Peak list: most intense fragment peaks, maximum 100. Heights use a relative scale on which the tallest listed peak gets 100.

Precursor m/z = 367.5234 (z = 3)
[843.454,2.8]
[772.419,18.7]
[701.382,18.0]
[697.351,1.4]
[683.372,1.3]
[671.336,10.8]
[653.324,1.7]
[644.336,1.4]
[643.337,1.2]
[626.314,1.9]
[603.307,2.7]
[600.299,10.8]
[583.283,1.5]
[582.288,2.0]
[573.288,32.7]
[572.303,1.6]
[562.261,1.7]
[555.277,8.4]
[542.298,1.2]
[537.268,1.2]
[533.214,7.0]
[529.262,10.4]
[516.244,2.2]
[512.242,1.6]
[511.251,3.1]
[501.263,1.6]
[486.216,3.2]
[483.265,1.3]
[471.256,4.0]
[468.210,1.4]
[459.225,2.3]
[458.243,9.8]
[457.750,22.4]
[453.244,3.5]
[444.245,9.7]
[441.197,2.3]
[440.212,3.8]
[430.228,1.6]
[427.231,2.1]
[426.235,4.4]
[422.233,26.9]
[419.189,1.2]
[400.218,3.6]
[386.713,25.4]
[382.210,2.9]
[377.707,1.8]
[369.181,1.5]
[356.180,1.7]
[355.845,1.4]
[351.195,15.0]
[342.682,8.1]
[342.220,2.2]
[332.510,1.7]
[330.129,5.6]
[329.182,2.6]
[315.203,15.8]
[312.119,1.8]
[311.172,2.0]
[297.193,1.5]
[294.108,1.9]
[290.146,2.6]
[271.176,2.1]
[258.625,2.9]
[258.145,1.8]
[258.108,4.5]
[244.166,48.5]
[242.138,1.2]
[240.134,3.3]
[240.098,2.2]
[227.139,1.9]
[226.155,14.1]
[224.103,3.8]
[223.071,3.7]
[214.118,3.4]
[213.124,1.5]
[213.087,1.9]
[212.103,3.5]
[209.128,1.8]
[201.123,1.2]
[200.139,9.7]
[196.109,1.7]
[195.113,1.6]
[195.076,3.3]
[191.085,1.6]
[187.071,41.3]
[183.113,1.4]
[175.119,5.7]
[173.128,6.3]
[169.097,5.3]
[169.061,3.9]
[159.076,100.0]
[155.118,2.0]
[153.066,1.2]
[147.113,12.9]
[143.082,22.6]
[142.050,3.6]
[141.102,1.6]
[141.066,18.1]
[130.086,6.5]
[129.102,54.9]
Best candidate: DAAAAKEEAPK [0.99]
Modifications: none
Theoretical neutral mass: 1099.5510 Da
Precursor error: -2.3 ppm
Intensity explained: 75%
Cleavages seen: 10 of 10
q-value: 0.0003
Protein match: Brain acid soluble protein 1 (BASP1, P80723)
Location: 74-84
Taxon: Homo sapiens
Residues whose order the peaks leave open: none
Peak assignments:
- y1, 147.113
- y2, 244.166
- y3, 315.203
- y4, 444.245
- y5, 573.288
- y6, 701.382
- y6++, 351.195
- y7, 772.419
- y7++, 386.713
- y8, 843.454
- y8++, 422.233
- y9++, 457.750
- y10+++, 329.182
- b2, 187.071
- b3, 258.108
- y1-H2O, 129.102
- y1-NH3, 130.086
- y2-H2O, 226.155
- y2-NH3, 227.139
- y3-H2O, 297.193
- y4-H2O, 426.235
- y5-H2O, 555.277
- y6-H2O, 683.372
- y6-NH3++, 342.682
- y7-H2O++, 377.707
- b2-H2O, 169.061
- b3-H2O, 240.098
- b6-NH3, 511.251
- a2, 159.076
- internal-AP-CO, 141.102
- internal-AA, 143.082
- internal-AP, 169.097
- internal-AK, 200.139
- internal-AAA, 214.118
- internal-KE-H2O, 240.134
- internal-KE, 258.145
- internal-AAK, 271.176
- internal-EEA-H2O, 312.119
- internal-EEA, 330.129
- internal-AAKE, 400.218

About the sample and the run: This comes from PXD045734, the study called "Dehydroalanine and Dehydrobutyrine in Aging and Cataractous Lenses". The sample under study is from Homo sapiens. The sample: material: lens fiber cells; extract: urea-insoluble fraction. enzyme=trypsin. For these measurements the instrument was Q Exactive and fragmentation was done by HCD.